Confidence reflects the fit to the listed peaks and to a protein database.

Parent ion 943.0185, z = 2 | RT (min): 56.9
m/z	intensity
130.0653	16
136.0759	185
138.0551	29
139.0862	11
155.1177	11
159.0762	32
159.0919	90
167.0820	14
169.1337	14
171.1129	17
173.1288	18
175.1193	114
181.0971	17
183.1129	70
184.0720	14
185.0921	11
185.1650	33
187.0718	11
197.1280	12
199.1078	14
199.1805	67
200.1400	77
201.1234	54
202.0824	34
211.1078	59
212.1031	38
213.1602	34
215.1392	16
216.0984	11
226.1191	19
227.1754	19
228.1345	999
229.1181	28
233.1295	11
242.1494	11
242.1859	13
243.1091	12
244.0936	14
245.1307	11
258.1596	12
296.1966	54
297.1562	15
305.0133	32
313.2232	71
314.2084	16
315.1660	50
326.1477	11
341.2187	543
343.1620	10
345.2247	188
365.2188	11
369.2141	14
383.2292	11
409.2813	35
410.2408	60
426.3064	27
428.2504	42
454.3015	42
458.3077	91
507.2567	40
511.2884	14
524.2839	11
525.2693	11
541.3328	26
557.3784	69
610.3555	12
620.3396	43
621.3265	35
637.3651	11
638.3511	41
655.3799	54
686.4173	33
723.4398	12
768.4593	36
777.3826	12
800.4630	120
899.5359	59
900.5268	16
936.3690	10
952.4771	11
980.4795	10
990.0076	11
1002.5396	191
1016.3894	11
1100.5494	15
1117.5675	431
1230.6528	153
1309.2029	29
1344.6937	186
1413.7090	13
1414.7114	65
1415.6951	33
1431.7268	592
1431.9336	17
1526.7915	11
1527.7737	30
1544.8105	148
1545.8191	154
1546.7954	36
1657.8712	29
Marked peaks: [(171.11, "int. IG"), (173.13, "int. IS-CO"), (175.12, "y1"), (183.11, "int. IS-H2O"), (184.07, "int. SN-H2O"), (185.17, "int. VI-CO"), (199.18, "int. II-CO"), (200.14, "a2"), (201.12, "int. IS"), (202.08, "int. SN"), (211.11, "b2-NH3"), (213.16, "int. VI"), (216.10, "int. NE-CO"), (227.18, "int. II"), (228.13, "b2"), (229.12, "int. LD"), (244.09, "int. NE"), (296.20, "int. IIS-H2O"), (297.16, "int. ISN-H2O"), (313.22, "a3"), (314.21, "int. IIS"), (315.17, "int. ISN"), (341.22, "b3"), (343.16, "int. NLD"), (345.22, "y3"), (426.31, "a4"), (428.25, "int. NIIS"), (454.30, "b4"), (458.31, "y4"), (541.33, "b5"), (557.38, "y5"), (637.37, "b6-H2O"), (638.35, "b6-NH3"), (655.38, "b6"), (686.42, "y6"), (768.46, "b7"), (800.46, "y7"), (899.54, "y8"), (1002.54, "y9"), (1100.55, "y10-NH3"), (1117.57, "y10"), (1230.65, "y11"), (1344.69, "y12"), (1413.71, "y13-H2O"), (1414.71, "y13-NH3"), (1431.73, "y13"), (1526.79, "y14-H2O"), (1527.77, "y14-NH3"), (1544.81, "y14"), (1545.82, "y14 M+1")]
Top hit: LNIISNLDCVNEVIGIR
Match probability: 99%
Theoretical neutral mass: 1884.0139 Da
Error: +4.5 ppm
Matched intensity: 82%
Bonds covered: 14 of 16
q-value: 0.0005
Residues whose order the peaks leave open: L1-N2, G15-I16

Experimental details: The analysed material came from Mus musculus. The study identifies protein targets of sphingosine-like anti-cancer compounds (SH-BC-893, FTY720, sphingosine), finding the PP2A scaffold PPP2R1A and several importins. This run belongs to the crosslinking experiments: recombinant PPP2R1A was UV-crosslinked to the photoactivatable probe 893-diazirine and digested with trypsin to map the crosslinked residues. The sample: material: recombinant PPP2R1A protein; treatment: 893-diazirine UV crosslinking; dose: 10 µM probe. Proteolysis: trypsin. For these measurements the instrument was Q Exactive HF and fragmentation was done by HCD.